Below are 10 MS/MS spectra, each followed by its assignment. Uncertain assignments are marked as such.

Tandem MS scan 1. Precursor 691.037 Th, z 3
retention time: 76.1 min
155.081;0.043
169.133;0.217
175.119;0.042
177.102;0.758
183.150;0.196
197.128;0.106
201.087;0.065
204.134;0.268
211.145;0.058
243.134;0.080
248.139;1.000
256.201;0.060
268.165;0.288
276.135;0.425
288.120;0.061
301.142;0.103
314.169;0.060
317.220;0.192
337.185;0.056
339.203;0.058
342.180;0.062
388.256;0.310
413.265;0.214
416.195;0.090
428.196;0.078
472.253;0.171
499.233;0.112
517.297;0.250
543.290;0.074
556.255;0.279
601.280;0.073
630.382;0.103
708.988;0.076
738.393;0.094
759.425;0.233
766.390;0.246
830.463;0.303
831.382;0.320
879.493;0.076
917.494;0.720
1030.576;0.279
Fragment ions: int GP (155.08) | int PV-CO (169.13) | a1 (177.10) | int PL-CO (183.15) | int PV (197.13) | int AE (201.09) | y2 (204.13) | int PL (211.15) | int EL (243.13) | a2 (248.14) | int APV (268.17) | b2 (276.14) | int SAE (288.12) | int AEL (314.17) | y3 (317.22) | int APVA (339.20) | y4 (388.26) | int PVAC(cam) (428.20) | b4 (472.25) | int PVAC(cam)A (499.23) | y5 (517.30) | b5 (543.29) | int PVAC(cam)AG (556.26) | y6 (630.38) | y7 (759.43) | y8 (830.46) | b8 (831.38) | y9 (917.49) | y10 (1030.58)
Top candidate: (cam)-FAPVAC(cam)AGPLLSAELEALGK (70%)

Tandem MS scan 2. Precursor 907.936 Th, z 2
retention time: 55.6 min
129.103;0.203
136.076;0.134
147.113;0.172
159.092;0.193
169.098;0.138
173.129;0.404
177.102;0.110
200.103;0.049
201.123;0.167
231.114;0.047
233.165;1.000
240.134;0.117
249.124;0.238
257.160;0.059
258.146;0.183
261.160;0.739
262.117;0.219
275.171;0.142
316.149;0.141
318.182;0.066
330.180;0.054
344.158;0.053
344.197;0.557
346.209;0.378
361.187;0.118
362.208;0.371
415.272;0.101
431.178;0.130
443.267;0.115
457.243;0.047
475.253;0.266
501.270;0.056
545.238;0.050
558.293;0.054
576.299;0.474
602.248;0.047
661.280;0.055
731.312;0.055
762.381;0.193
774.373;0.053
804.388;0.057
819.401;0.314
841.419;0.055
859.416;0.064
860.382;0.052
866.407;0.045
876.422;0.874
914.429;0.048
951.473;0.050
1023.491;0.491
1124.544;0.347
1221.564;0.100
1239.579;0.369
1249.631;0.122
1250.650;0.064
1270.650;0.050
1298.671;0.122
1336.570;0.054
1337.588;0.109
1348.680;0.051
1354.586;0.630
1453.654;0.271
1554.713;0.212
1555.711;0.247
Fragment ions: y1-H2O (129.10) | y1 (147.11) | Imm-W (159.09) | int TV-CO (173.13) | int AQ (200.10) | int TV (201.12) | int FT-H2O (231.11) | a2 (233.17) | int FT (249.12) | y2-H2O (257.16) | y2-NH3 (258.15) | b2 (261.16) | int FGG (262.12) | y2 (275.17) | int TVD (316.15) | b3-H2O (344.20) | y3 (346.21) | b3 (362.21) | int TVDD (431.18) | b4-H2O (443.27) | y4-H2O (457.24) | y4 (475.25) | b5-H2O (558.29) | b5 (576.30) | y6 (762.38) | b7-H2O (774.37) | y7 (819.40) | y8 (876.42) | y9 (1023.49) | y10 (1124.54) | b11-H2O (1221.56) | b11 (1239.58) | y12-H2O (1336.57) | y12 (1354.59) | y13 (1453.65) | y14 (1554.71) | y14 13C (1555.71)
Top candidate: LFTVDDTFGGWTQ(deam)AQK (99%)

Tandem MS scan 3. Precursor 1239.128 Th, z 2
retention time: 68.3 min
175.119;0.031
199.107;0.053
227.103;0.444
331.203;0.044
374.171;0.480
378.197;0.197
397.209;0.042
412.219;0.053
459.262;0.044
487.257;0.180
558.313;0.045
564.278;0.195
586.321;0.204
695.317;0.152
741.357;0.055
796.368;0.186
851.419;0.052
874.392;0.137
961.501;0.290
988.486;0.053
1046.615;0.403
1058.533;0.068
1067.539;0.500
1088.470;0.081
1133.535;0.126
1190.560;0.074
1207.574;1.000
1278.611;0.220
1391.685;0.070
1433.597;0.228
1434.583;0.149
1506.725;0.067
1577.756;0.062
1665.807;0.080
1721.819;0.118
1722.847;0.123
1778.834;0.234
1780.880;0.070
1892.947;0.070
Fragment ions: int PE-CO (199.11) | int PE (227.10) | int PEF (374.17) | y4 (378.20) | int DLAP (397.21) | int PSNL (412.22) | int LPEF (487.26) | y5 (564.28) | b5 (586.32) | y6 (695.32) | y7 (796.37) | y11-NH3 (1190.56) | y11 (1207.57) | y12 (1278.61) | y13 (1391.69) | y14 (1506.73) | y15 (1577.76) | y17 (1721.82) | y18 (1778.83)
Top candidate: VLPEFLGGSADLAPSNLTMWSGSK (99%)

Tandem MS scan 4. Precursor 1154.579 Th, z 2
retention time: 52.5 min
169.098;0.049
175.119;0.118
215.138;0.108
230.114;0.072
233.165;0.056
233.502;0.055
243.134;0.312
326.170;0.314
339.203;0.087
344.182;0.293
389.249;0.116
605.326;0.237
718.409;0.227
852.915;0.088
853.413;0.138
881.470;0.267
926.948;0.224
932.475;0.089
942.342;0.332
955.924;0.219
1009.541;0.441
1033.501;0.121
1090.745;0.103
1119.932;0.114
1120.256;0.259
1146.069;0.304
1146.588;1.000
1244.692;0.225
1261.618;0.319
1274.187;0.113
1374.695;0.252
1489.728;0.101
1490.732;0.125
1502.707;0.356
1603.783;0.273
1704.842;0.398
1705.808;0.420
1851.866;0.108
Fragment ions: y1 (175.12) | a2 (215.14) | b2 (243.13) | b3-H2O (326.17) | b3 (344.18) | y5 (605.33) | y6 (718.41) | y15++ (852.92) | y15++ 13C (853.41) | y7 (881.47) | y9 (1009.54) | y18++ (1033.50) | prec-NH3++ (1146.07) | y10 (1146.59) | y11 (1261.62) | y12 (1374.70) | y13 (1489.73) | y13 13C (1490.73) | y14 (1603.78) | y15 (1704.84) | y16 (1851.87)
Top candidate: IETLFTNDLDHGAYISE(me)TVR (55%)

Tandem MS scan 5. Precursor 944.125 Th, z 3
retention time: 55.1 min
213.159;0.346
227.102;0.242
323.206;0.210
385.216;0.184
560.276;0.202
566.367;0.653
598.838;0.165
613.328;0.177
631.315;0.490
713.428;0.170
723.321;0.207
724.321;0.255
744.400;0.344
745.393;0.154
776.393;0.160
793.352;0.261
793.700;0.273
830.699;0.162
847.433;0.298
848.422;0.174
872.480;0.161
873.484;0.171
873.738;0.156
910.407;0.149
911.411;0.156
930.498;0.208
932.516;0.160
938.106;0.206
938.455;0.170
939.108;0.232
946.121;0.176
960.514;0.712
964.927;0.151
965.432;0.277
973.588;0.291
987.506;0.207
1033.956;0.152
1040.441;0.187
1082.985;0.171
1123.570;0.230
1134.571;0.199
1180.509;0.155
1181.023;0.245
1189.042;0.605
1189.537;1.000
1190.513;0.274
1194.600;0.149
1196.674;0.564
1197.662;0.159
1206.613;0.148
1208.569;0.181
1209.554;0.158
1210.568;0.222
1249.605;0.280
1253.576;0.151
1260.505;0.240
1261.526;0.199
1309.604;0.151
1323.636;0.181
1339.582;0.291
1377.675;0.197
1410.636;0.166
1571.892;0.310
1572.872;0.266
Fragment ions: b3 (385.22) | y5 (560.28) | b5 (613.33) | y6 (631.32) | y7 (744.40) | b6 (776.39) | b7 (847.43) | y8 (872.48) | y8 13C (873.48) | a8 (932.52) | prec-NH3+++ (938.11) | b8 (960.51) | y9 (987.51) | b9 (1123.57) | y10 (1134.57) | b10 (1194.60) | y11 (1249.61) | b11 (1323.64) | y13 (1377.68)
Top candidate: RLDEVYALYAEEGADFDKLAAEQGR selected as M+1 (90%)

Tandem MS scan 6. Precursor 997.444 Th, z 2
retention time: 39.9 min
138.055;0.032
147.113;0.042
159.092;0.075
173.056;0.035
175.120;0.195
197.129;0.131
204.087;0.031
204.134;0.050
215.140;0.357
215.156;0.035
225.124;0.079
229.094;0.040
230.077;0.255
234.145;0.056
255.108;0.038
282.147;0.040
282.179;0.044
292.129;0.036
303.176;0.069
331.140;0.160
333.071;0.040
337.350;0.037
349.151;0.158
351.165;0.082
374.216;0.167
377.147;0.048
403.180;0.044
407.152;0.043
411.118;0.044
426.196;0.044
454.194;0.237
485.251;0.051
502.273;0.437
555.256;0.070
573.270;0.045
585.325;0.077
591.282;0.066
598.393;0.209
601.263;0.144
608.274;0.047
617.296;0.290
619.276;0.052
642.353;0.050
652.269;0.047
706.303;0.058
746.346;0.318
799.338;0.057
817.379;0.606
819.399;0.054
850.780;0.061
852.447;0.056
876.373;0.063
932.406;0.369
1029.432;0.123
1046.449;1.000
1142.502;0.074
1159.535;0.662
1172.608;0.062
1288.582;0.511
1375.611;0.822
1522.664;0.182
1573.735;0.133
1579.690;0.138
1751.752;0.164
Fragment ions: int GN(deam) (173.06) | y1 (175.12) | a2 (215.14) | b2-H2O (225.12) | int ND (230.08) | b3-H2O (282.15) | int GFS (292.13) | y2 (303.18) | y3 (374.22) | int GN(deam)GF (377.15) | b5-H2O (454.19) | y4-NH3 (485.25) | y4 (502.27) | b6-H2O (601.26) | y5 (617.30) | b6 (619.28) | b7 (706.30) | y6 (746.35) | y7 (817.38) | y16++ (876.37) | y8 (932.41) | y9-NH3 (1029.43) | y9 (1046.45) | y10-NH3 (1142.50) | y10 (1159.54) | y11 (1288.58) | y12 (1375.61) | y13 (1522.66) | y14 (1579.69) | y16 (1751.75)
Top candidate: EIGN(deam)GFSELNDAEDQAQR (99%)

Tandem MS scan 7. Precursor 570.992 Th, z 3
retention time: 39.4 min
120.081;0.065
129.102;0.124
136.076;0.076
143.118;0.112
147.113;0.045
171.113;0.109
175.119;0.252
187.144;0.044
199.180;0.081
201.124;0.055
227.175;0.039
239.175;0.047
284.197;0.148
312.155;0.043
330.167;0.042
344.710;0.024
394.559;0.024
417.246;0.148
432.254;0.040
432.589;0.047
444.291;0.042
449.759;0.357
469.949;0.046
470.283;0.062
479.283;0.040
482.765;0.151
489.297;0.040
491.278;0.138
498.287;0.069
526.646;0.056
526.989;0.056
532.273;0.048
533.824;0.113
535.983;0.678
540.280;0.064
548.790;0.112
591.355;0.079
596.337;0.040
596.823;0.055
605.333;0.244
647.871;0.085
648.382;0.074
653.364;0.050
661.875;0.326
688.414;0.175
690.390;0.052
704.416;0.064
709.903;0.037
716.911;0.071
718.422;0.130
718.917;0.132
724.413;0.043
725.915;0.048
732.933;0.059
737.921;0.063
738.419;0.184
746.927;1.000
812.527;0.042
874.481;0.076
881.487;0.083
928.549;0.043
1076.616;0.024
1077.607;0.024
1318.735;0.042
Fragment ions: a2 (143.12) | b2 (171.11) | y1 (175.12) | b3 (284.20) | y3 (417.25) | y7++ (449.76) | y4 (532.27) | y7-NH3 (881.49)
Top candidate: IGLLLDM(cam)PLRDIER (15%); alternatively IGLLLD(cam)MPLRDIER (15%)

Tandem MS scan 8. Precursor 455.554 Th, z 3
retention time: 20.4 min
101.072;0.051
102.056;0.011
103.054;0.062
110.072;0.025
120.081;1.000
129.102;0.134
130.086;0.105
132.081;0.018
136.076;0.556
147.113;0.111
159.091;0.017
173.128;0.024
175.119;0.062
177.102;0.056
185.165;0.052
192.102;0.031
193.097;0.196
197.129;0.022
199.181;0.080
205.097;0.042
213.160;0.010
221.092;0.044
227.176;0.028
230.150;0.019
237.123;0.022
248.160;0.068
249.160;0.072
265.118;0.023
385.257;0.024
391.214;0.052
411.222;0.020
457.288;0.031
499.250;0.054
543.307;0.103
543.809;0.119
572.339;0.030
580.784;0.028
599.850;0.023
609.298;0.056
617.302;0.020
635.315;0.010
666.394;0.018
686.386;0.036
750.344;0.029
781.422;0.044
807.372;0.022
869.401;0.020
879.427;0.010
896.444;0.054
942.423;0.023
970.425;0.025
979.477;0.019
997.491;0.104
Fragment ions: none made
Top candidate: none found

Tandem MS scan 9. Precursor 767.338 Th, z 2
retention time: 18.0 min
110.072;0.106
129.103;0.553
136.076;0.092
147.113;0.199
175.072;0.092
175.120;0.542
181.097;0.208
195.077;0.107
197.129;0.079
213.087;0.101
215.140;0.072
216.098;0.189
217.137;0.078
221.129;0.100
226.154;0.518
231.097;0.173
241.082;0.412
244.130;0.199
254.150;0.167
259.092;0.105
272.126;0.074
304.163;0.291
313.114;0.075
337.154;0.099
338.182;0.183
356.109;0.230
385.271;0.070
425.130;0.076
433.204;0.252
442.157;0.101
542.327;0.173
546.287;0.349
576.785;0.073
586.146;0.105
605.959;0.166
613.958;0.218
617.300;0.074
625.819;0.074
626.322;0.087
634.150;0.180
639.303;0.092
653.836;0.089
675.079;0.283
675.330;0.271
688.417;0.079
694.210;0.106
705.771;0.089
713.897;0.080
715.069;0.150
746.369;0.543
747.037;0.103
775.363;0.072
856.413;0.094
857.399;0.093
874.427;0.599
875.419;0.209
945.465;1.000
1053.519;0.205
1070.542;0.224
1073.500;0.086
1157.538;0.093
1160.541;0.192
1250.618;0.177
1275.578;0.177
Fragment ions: y1 (175.12) | int SQ (216.10) | a2 (231.10) | b2-H2O (241.08) | b2 (259.09) | y2 (304.16) | b3-H2O (356.11) | y4 (546.29) | y5 (675.33) | y6 (746.37) | y7-H2O (856.41) | y7-NH3 (857.40) | y7 (874.43) | y8 (945.47) | y11 (1275.58)
Top candidate: EEDSQAQAEVE(me)ER (45%); alternatively EEDSQAQAE(me)VEER (20%)

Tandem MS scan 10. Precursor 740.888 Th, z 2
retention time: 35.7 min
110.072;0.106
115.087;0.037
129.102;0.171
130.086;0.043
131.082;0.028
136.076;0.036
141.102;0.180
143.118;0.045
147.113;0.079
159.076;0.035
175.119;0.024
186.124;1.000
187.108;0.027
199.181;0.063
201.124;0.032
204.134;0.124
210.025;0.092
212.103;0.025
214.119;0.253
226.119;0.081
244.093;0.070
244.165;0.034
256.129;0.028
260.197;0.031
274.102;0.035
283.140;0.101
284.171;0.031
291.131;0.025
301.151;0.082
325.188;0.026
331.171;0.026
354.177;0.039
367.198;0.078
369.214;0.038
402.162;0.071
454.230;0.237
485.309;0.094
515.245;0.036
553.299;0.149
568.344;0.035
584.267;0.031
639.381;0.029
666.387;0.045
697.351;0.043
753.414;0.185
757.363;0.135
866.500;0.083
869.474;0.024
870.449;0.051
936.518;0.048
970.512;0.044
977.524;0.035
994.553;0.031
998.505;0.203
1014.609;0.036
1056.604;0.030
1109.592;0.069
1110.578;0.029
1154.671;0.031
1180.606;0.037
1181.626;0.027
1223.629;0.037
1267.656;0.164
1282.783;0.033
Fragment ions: y1-H2O (129.10) | y1-NH3 (130.09) | int SA-CO (131.08) | Imm-Y (136.08) | y1 (147.11) | int SA (159.08) | a2 (186.12) | y2-NH3 (187.11) | int IS (201.12) | y2 (204.13) | b2 (214.12) | int DQ (244.09) | int SAD (274.10) | b3-H2O (283.14) | b3 (301.15) | b4-H2O (354.18) | y3 (367.20) | int SADQ (402.16) | y4 (454.23) | y5 (553.30) | y6 (666.39) | y7 (753.41) | y8 (866.50) | y9-NH3 (977.52) | y9 (994.55) | y10 (1109.59) | y12 (1267.66)
Top candidate: (cam)-GVSADQISIVSYGK (70%)

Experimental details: Protease: trypsin. Spectra from Q Exactive HF, fragmentation method HCD.